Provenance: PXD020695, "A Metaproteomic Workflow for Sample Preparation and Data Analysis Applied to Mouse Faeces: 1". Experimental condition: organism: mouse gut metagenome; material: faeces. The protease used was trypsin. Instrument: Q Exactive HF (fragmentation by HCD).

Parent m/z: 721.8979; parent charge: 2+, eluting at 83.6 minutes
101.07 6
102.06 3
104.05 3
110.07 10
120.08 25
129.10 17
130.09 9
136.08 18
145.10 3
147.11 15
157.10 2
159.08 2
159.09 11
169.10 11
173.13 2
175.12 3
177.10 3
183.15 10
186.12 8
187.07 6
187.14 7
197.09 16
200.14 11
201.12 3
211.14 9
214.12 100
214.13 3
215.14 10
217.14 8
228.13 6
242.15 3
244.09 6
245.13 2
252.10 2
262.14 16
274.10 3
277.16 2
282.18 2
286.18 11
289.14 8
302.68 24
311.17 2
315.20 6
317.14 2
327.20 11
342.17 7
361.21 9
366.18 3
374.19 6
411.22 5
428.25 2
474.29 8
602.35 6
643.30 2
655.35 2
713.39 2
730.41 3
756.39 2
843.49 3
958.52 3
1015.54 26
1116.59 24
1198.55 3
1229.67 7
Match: VNITGDLQQIVDK
Probability: 99%
Elemental formula: C62H107N17O22 | Monoisotopic mass: 1441.7777 Da | Precursor error: +2.5 ppm | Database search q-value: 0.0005 | Neutral mass: 1441.781 Da
Matched peaks: 147.11: y1; 262.14: y2; 361.21: y3; 474.29: y4; 602.35: y5; 730.41: y6; 843.49: y7; 958.52: y8; 1015.54: y9; 1116.59: y10; 1229.67: y11; 214.12: b2; 327.20: b3; 428.25: b4; 713.39: b7; 129.10: y1-H2O; 130.09: y1-NH3; 197.09: b2-NH3; 411.22: b4-NH3; 186.12: a2; 159.08: internal TG; 187.14: internal IT-CO; 200.14: internal NI-CO; 215.14: internal IT; 228.13: internal NI; 242.15: internal LQ; 274.10: internal TGD; 101.07: Imm-Q